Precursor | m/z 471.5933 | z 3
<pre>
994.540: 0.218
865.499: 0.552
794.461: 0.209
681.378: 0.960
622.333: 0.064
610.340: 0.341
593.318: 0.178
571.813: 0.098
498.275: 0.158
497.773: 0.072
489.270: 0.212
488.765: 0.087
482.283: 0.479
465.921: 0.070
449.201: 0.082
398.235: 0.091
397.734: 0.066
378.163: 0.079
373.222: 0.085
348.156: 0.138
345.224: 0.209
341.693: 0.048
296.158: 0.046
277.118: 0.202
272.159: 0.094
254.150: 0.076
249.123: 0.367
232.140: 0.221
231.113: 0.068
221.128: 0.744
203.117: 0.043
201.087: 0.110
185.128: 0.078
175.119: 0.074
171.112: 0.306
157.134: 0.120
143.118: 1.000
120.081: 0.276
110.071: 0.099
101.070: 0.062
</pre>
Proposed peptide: GLTFEAIAQHLGR - 99%
Chemical formula: C63H101N19O18 | Neutral mass: 1411.758 Da
Fragment ions:
| m/z | ion |
|---|---|
| 143.12 | a2 |
| 681.38 | y6 |
| 221.13 | int(TF-CO) |
| 865.50 | y8 |
| 482.28 | y4 |
| 249.12 | int(TF) |
| 610.34 | y5 |
| 171.11 | b2 |
| 120.08 | imm. F |
| 232.14 | y2 |
| 994.54 | y9 |
| 794.46 | y7 |
| 345.22 | y3 |
| 277.12 | int(FE) |
| 593.32 | y5-NH3 |
| 348.16 | int(FEA) |
| 157.13 | int(AI-CO) |
| 201.09 | int(EA) |
| 110.07 | imm. H |
| 272.16 | b3 |
| 488.77 | y9-H2O++ |
| 449.20 | int(TFEA) |
| 378.16 | int(TFE) |
| 185.13 | int(AI) |
| 254.15 | b3-H2O |
| 175.12 | y1 |
| 497.77 | y9++ |
| 465.92 | p-NH3+++ |
| 231.11 | int(TF-H2O) |
| 397.73 | y7++ |
| 101.07 | imm. Q |

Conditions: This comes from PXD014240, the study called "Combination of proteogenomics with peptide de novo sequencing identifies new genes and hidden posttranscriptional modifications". Taxonomy: Sordaria macrospora. The sample: strain: R19027 (wild type); genotype: wild type; genome: PRJNA391581; material: mycelium; time: 7 days; medium: BMM liquid medium; method: trypsin digestion, pH 8. Digestion was done with trypsin.